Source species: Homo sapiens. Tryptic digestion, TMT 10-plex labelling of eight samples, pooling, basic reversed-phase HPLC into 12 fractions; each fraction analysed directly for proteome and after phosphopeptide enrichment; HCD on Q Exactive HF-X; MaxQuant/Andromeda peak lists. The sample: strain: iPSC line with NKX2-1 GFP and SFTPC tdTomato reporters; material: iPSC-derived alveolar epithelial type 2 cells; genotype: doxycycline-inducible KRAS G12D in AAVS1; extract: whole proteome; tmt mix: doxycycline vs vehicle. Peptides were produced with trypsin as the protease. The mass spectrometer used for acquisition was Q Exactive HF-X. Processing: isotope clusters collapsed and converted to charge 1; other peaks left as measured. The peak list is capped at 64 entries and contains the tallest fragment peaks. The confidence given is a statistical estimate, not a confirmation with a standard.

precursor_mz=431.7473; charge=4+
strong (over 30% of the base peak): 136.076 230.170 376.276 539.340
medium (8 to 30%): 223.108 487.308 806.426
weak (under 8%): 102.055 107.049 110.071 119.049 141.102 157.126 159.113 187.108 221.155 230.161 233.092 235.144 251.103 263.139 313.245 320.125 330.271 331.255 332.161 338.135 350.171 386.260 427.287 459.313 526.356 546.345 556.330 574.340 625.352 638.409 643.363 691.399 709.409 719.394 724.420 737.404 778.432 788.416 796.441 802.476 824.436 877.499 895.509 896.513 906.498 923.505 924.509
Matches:
* K[+229.1629]ESYSVYVYK[+229.1629] 0.95
* [+229.1629]-KESYSVYVYK[+229.1629] 0.05
Chemical formula: C76[13C]8H128N14[15N]2O22
Monoisotopic mass: 1722.9598 Da
Mass error: +0.2 ppm
Fragment matches (top candidate):
376.28,y1
539.34,y2
638.41,y3
487.31,b2
574.34,b3
737.40,b4
824.44,b5
923.51,b6
556.33,b3-H2O
719.39,b4-H2O
806.43,b5-H2O
330.27,a1
459.31,a2
546.35,a3
709.41,a4
796.44,a5
895.51,a6
159.11,int(SV-CO)
187.11,int(SV)
223.11,int(SY-CO)
233.09,int(SY-H2O)
235.14,int(VY-CO)
251.10,int(SY)
263.14,int(VY)
320.13,int(SYS-H2O)
332.16,int(YSV-H2O)
338.14,int(SYS)
350.17,int(YSV)
102.06,imm. E
136.08,imm. Y
230.17,tag ion